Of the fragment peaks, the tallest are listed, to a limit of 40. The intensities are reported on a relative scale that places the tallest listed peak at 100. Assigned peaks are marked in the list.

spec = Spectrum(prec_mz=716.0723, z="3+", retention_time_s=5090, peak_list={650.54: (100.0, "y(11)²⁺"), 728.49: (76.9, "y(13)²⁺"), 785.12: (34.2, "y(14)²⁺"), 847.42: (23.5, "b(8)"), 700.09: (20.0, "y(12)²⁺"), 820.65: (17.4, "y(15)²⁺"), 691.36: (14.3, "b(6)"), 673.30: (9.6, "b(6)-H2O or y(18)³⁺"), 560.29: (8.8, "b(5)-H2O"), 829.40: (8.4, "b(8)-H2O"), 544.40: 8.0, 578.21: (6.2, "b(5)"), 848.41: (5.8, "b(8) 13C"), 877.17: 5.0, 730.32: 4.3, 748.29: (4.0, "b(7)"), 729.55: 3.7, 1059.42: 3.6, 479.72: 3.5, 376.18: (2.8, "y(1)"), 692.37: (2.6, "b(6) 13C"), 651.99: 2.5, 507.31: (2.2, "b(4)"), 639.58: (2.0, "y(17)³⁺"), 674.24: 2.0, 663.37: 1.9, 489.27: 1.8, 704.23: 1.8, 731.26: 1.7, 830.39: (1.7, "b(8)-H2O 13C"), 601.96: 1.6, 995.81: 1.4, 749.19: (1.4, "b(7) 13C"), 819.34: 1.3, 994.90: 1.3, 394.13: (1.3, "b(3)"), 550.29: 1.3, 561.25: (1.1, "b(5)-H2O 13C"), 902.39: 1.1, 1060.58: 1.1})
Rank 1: ETYLALGVPGASVAEGVRK[TMT6plex]
Probability correct: 0.90
Close rivals: none close
Modifications: a TMT 6/10/11-plex tag on K19
Chemical formula: C93[13C]4H161N24[15N]O29
Monoisotopic mass: 2145.1997 Da
Mass error: -2.1 ppm
Bond coverage: 8 of 18
Residues whose order the peaks leave open: E1-T2, P9-R18

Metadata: The specimen is from Paulinella chromatophora. Sample details: material: cells; channels: 10 differential centrifugation fractions plus whole cell lysate. Digestion was done with trypsin. Acquisition details: instrument Orbitrap Fusion Lumos, fragmentation CID. Fragments were measured at unit resolution, so match them within 0.5 m/z.